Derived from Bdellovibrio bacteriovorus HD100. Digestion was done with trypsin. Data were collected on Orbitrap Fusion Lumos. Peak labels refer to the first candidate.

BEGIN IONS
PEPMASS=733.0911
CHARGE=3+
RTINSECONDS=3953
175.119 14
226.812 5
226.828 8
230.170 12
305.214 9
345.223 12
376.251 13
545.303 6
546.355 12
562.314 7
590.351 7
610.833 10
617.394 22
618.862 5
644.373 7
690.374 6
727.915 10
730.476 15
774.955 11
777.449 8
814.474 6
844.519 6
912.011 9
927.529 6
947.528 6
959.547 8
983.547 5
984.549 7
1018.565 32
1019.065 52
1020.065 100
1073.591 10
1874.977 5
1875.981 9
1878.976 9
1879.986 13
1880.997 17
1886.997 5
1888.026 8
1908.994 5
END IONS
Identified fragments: y1 +R (175.119) | y3 +AV (345.223) | y5 +AE (545.303) | y6 +V (644.373) | y8 +AV (814.474) | y10 +GF (1018.565) | b1 +(tmtpro)-A (376.251) | b3 +GE (562.314) | b4 +Q (690.374) | b6++ +GK(tmtpro) (590.351) | b7++ +G (618.862) | b9++ +FA (727.915) | b10++ +V (777.449) | whole tag (305.214)
Top candidate: (tmtpro)-AGEQGK(tmtpro)GFAVVAEAVR
Certainty: near certain
Other contenders: none in contention
PTMs: a TMTpro tag on the N-terminus and a TMTpro tag on K6 | Molecular formula: C85[13C]14H163N23[15N]4O28 | Theoretical neutral mass: 2196.2512 Da | Bonds covered: 11 of 15 | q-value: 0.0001 | Observed mass: 2196.251 Da